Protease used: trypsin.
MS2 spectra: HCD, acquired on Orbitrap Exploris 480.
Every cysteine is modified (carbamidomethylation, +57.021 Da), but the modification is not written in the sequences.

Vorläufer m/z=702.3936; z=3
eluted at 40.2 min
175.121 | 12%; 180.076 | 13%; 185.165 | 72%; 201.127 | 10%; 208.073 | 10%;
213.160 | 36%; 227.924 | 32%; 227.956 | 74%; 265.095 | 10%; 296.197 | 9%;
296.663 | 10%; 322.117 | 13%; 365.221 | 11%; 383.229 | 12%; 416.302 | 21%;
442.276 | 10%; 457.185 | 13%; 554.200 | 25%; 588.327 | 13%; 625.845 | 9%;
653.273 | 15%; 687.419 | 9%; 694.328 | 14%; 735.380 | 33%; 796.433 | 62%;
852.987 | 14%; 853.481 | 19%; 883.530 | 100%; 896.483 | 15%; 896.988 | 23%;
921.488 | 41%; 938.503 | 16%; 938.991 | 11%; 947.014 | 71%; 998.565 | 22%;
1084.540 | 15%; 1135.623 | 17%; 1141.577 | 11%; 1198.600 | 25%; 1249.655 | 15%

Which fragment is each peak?
175.12 = y1 +R | 416.30 = y3 +KL | 687.42 = y6 +VGD | 883.53 = y8 +PV | 442.28 = y8^2+ | 998.57 = y9 +D | 1135.62 = y10 +H | 1249.66 = y11 +N | 796.43 = y15^2+ | 852.99 = y16^2+ +I | 896.48 = y17^2+ +S | 947.01 = y18^2+ +T | 213.16 = b2 +LV | 938.50 = y18-NH3^2+ | 296.20 = b3-H2O | 383.23 = b4-H2O | 185.17 = a2 | 896.99 = y17^2+ isotope

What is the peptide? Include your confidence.
LVTSIGSVVNHDPVVGDKLR - confident

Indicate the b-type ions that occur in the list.
b2.

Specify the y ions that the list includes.
y1, y3, y6, y8, y9, y10, y11, y15, y16, y17 and y18.

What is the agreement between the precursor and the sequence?
m/z (calc) = 702.3953; error = -2.4 ppm.

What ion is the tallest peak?
m/z 883.530 is assigned as y8, that is, the last 8 residues (PVVGDKLR), charge 1+.